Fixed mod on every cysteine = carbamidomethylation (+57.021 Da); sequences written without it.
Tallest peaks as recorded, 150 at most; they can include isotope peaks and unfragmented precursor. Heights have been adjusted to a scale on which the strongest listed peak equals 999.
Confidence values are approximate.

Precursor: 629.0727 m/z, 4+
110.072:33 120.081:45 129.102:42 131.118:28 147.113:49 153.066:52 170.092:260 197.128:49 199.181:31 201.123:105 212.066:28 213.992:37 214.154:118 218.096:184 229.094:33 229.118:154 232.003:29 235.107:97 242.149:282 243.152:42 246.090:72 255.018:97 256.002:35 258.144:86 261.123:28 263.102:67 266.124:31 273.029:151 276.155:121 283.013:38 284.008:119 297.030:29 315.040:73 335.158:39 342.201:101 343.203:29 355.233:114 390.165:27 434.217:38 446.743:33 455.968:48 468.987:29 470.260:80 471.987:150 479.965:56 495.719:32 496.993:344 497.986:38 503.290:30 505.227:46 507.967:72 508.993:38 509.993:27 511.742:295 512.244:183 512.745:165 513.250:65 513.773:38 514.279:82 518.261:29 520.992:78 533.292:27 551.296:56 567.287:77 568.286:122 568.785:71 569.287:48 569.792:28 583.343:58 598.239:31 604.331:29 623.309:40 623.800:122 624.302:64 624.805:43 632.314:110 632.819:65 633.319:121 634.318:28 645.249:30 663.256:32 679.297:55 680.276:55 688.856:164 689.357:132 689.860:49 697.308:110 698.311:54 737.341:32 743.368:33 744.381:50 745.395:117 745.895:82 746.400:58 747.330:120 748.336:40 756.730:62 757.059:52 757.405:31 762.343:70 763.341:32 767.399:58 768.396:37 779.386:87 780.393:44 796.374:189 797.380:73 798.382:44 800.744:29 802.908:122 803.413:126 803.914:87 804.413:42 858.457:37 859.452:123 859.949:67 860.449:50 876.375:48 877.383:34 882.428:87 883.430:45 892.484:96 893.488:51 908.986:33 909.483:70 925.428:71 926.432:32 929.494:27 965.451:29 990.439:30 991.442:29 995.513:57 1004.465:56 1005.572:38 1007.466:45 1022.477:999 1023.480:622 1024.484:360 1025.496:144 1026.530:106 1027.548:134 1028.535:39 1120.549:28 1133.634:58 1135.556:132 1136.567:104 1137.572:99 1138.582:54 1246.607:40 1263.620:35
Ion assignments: 147.113 y1; 276.155 y2; 505.227 y4; 633.319 y5; 925.428 y7; 1022.477 y8; 511.742 y8(2+); 1135.556 y9; 568.286 y9(2+); 1263.620 y10; 632.314 y10(2+); 688.856 y11(2+); 745.395 y12(2+); 802.908 y13(2+); 859.452 y14(2+); 908.986 y15(2+); 756.730 y20(3+); 246.090 b2; 598.239 b6; 697.308 b7; 796.374 b8; 129.102 y1-H2O; 258.144 y2-H2O; 1004.465 y8-H2O; 623.309 y10-H2O(2+); 623.800 y10-NH3(2+); 679.297 b7-H2O; 680.276 b7-NH3; 1007.466 b10-NH3; 1120.549 b11-NH3; 218.096 a2; 201.123 internal LD-CO; 214.154 internal LQ-CO; 229.118 internal LD; 242.149 internal LQ; 261.123 internal PY; 266.124 internal GAH; 342.201 internal LDL; 355.233 internal LLQ; 390.165 internal PYE; 470.260 internal DLLQ; 518.261 internal PYEK; 747.330 internal PYEKND; 110.072 H immonium; 243.152 internal LQ 13C; 343.203 internal LDL 13C; 512.244 y8(2+) 13C; 512.745 y8(2+) 13C2; 513.250 y8(2+) 13C3; 568.785 y9(2+) 13C; 569.287 y9(2+) 13C2; 569.792 y9(2+) 13C3; 624.302 y10-NH3(2+) 13C; 624.805 y10-NH3(2+) 13C2; 632.819 y10(2+) 13C; 634.318 y5 13C; 689.357 y11(2+) 13C; 689.860 y11(2+) 13C2; 698.311 b7 13C; 745.895 y12(2+) 13C; 746.400 y12(2+) 13C2; 748.336 internal PYEKND 13C; 757.059 y20(3+) 13C; 797.380 b8 13C; 798.382 b8 13C2; 803.413 y13(2+) 13C; 803.914 y13(2+) 13C2; 804.413 y13(2+) 13C3; 859.949 y14(2+) 13C; 860.449 y14(2+) 13C2; 909.483 y15(2+) 13C; 926.432 y7 13C; 1023.480 y8 13C; 1024.484 y8 13C2; 1025.496 y8 13C3; 1136.567 y9 13C; 1137.572 y9 13C2; 1138.582 y9 13C3
Top hit: NMGAHSVVLDLLQIPYEKNDEK
Confidence: very strong, 99%
Modified residues: none
Explained intensity: 66%
Bonds covered: 15 of 21
Source protein: Inositol 1,4,5-trisphosphate-gated calcium channel ITPR2 (ITPR2, Q14571)
Residues: 1209-1230
Species: Homo sapiens
Measured neutral mass: 2512.262 Da

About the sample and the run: Species sampled: Homo sapiens. The peptides result from digestion with trypsin. The experiment used HCD for fragmentation.